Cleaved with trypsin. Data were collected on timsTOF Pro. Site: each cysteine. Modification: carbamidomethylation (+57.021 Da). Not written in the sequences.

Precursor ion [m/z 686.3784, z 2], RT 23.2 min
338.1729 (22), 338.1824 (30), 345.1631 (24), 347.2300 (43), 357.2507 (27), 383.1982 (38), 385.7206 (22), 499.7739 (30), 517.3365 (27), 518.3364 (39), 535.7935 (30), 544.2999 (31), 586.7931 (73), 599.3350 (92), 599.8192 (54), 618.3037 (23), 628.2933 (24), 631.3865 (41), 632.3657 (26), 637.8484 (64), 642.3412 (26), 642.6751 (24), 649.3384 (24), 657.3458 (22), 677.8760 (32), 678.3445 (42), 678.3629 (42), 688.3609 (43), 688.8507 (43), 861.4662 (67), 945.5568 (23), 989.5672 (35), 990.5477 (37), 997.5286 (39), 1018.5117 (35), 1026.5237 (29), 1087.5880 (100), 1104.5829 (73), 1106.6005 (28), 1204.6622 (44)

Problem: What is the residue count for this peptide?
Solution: The peptide has 13 residues.

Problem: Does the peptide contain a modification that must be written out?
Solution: Negative.

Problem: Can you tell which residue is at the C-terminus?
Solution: Lysine, written K.

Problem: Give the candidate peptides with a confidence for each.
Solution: PAVDKTENGLLSK [high, 99%]

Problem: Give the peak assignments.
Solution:
- 347.2300: y3
- 383.1982: b4
- 517.3365: y5
- 631.3865: y6
- 637.8484: y12++
- 677.8760: precursor-NH3++
- 861.4662: y8
- 989.5672: y9
- 1104.5829: y10

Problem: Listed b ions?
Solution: b4.

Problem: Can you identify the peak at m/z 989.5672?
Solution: The annotation at m/z 989.5672 is y9, which stands for the last 9 residues (KTENGLLSK), charge 1+.

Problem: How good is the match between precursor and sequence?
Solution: The error is +1.2 ppm, given a calculated m/z of 686.3775.

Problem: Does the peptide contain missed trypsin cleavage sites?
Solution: Missed after K5; count 1.